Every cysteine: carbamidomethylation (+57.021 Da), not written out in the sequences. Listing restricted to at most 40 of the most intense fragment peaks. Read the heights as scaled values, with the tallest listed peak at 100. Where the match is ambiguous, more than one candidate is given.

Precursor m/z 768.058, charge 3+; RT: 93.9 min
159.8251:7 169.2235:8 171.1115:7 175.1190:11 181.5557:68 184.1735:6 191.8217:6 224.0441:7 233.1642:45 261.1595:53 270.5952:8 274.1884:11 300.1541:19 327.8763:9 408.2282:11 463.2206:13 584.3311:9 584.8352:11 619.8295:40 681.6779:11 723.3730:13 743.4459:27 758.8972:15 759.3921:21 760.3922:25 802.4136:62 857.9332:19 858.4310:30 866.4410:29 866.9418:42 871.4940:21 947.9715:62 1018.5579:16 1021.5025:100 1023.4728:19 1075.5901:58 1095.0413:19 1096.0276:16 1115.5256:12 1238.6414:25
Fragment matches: 1021.5025 = y17^2, 947.9715 = y16^2, 802.4136 = y14^2, 261.1595 = b2, 233.1642 = a2, 866.9418 = y15^2+i, 858.4310 = y15-17^2+i, 866.4410 = y15^2, 759.3921 = y13^2+i, 1095.0413 = y18^2, 857.9332 = y15-17^2, 758.8972 = y13^2, 723.3730 = y12^2, 408.2282 = b3, 175.1190 = y1, 584.8352 = y10^2+i, 584.3311 = y10^2
Candidates:
- IFFYQSAYDAEQVPQALRR - 0.99
Chemical formula: C106H156N28O30; Intensity explained: 56%; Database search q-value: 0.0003; Taxon: Mus musculus; Neutral mass: 2301.152 Da

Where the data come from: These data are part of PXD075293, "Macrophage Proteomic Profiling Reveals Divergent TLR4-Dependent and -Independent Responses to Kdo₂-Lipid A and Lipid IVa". The sample was taken from Mus musculus. Experimental condition: strain: immortalized bone-marrow-derived macrophages (iBMDM); material: cells; genotype: AOAH knockout; treatment: Pam3CSK4 priming then transfected Kdo2-lipid A (double stimulation); time: 6 h priming then 24 h transfection. Digestion of the proteins employed trypsin. MS/MS on LTQ Orbitrap Elite, fragmentation by HCD.